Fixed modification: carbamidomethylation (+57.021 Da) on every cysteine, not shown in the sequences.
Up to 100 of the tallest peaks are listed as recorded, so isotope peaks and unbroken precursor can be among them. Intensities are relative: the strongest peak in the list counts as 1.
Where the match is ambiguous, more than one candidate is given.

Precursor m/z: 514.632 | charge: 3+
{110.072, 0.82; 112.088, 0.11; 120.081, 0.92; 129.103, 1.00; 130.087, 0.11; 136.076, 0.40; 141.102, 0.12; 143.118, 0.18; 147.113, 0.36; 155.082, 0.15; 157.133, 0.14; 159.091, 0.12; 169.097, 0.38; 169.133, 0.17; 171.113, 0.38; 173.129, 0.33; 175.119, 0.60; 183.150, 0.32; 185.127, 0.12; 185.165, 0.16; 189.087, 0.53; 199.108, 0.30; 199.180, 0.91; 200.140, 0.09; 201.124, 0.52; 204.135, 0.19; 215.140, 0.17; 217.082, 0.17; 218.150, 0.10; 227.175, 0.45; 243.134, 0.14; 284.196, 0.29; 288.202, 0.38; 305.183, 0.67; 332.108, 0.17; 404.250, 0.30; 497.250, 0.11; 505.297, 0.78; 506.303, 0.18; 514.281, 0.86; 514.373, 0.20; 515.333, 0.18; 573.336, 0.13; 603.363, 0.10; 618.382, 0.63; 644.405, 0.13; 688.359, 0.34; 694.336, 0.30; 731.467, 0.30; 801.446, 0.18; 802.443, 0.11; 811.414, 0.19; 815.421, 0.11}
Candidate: TPPLSESVLITVTGK
Match probability: 99%
PTMs: none
Elemental formula: C69H120N16O23
Calculated monoisotopic mass: 1540.8712 Da
Matched intensity: 33%
Backbone bonds with an ion: 8 of 14
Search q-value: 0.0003
Protein: Phosphoserine phosphatase (serB, Q1DDC4)
Residues: 2-16
Protein's organism: Myxococcus xanthus
Ion assignments: 129.103 (y1-H2O) | 130.087 (y1-NH3) | 147.113 (y1) | 171.113 (a2) | 199.108 (b2) | 204.135 (y2) | 305.183 (y3) | 404.250 (y4) | 505.297 (y5) | 506.303 (y5 isotope) | 618.382 (y6) | 694.336 (b7-H2O) | 731.467 (y7) | 811.414 (b8)

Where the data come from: The sample is from Myxococcus xanthus DK 1622. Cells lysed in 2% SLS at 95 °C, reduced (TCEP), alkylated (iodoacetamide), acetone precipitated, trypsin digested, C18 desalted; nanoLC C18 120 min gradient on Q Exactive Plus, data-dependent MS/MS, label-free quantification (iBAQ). Enzymatic digestion was performed using trypsin.